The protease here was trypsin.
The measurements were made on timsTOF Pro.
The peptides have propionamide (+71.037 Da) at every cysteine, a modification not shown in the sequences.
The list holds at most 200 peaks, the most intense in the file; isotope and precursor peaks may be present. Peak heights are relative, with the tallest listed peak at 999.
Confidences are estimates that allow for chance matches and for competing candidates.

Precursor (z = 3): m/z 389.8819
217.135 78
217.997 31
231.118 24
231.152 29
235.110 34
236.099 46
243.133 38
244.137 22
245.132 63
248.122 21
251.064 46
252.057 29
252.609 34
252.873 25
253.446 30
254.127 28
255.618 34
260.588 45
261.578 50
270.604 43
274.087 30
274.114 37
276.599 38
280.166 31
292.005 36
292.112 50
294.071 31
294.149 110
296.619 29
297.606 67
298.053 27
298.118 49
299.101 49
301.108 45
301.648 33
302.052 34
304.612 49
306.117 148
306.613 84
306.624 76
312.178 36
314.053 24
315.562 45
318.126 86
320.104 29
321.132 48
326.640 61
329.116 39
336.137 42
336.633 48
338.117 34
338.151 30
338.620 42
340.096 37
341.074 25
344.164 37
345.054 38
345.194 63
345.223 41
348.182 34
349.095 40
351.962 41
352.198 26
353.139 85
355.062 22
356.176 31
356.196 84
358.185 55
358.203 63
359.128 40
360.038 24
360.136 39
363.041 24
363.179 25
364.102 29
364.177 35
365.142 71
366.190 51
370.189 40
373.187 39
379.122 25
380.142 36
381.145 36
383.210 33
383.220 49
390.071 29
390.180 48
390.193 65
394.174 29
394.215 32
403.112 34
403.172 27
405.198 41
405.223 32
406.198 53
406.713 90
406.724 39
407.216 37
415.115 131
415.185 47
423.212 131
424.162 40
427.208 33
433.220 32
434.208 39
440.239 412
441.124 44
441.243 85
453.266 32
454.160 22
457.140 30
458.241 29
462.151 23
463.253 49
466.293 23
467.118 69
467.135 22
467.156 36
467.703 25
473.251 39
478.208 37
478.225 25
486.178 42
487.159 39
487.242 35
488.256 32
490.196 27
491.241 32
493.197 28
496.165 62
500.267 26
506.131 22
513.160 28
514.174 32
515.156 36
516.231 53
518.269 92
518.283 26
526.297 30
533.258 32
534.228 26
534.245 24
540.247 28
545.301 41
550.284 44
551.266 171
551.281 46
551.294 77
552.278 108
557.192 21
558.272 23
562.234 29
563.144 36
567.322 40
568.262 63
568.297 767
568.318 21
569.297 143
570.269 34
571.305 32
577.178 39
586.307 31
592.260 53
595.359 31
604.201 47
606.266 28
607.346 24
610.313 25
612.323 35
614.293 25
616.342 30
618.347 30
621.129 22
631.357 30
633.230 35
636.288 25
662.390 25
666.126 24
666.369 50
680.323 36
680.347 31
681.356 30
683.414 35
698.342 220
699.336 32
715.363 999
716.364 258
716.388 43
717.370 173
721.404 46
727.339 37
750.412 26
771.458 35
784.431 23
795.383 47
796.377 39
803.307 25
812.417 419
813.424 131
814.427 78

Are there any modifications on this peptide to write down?
No modification to report.

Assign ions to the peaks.
243.13 -> b_2; 312.18 -> y_2; 358.19 -> y_6(2+); 366.19 -> y_3-NH3; 373.19 -> int(PFQ); 383.22 -> y_3; 406.71 -> y_7(2+); 407.22 -> y_7(2+) M+1; 423.21 -> y_4-NH3; 440.24 -> y_4; 441.24 -> y_4 M+1; 453.27 -> b_4; 463.25 -> y_8(2+); 488.26 -> b_9-H2O(2+); 551.27 -> y_5-NH3; 568.30 -> y_5; 569.30 -> y_5 M+1; 698.34 -> y_6-NH3; 715.36 -> y_6; 716.36 -> y_6 M+1; 717.37 -> y_6 M+2; 795.38 -> y_7-NH3; 812.42 -> y_7; 813.42 -> y_7 M+1; 814.43 -> y_7 M+2

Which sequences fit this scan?
LELPFQGAHR
Estimated probability: 99%